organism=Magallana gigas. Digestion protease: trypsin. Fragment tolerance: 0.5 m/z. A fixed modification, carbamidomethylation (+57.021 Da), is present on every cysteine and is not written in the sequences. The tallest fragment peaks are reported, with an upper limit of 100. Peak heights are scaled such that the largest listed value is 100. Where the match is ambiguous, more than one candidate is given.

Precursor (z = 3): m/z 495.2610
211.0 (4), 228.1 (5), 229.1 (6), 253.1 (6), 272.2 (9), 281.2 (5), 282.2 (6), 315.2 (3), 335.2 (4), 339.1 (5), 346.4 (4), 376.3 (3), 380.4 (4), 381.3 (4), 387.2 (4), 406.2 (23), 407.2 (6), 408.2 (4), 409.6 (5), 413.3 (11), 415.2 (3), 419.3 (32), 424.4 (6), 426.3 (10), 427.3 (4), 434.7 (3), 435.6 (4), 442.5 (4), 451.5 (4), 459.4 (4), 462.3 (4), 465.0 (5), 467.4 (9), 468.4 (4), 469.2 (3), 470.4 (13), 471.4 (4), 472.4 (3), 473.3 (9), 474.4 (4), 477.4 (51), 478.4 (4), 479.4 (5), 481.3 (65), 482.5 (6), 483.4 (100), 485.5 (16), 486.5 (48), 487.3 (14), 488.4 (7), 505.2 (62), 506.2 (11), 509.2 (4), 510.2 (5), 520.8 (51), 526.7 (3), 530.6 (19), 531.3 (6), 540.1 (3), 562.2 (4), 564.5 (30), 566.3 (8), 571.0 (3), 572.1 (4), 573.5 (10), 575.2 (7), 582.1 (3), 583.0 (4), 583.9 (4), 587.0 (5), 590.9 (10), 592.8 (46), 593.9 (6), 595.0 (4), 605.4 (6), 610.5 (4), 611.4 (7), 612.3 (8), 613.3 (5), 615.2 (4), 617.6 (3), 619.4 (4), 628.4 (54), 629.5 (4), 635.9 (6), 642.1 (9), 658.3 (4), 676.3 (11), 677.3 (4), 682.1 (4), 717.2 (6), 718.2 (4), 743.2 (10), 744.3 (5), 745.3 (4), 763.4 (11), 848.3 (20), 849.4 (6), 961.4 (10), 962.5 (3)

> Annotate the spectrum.
y2 335.2, y3 406.2, y4 505.2, y8^2 470.4, y9^2 520.8, y10^2 564.5, y11^2 592.8, y12^2 628.4, y12^3 419.3, b2 229.1, b9-H2O 848.3, b10-H2O 961.4, b10-H2O^2 481.3, a3 272.2, y3 M+1 407.2, y4 M+1 506.2, b9-H2O M+1 849.4, b10-H2O M+1 962.5

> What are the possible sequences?
EVAGSTAHLLVACR (0.99)

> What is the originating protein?
Talin-1 (A0A8W8NQ89), residues 2424 to 2437; number of other genes with the same peptide: 5.

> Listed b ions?
b2.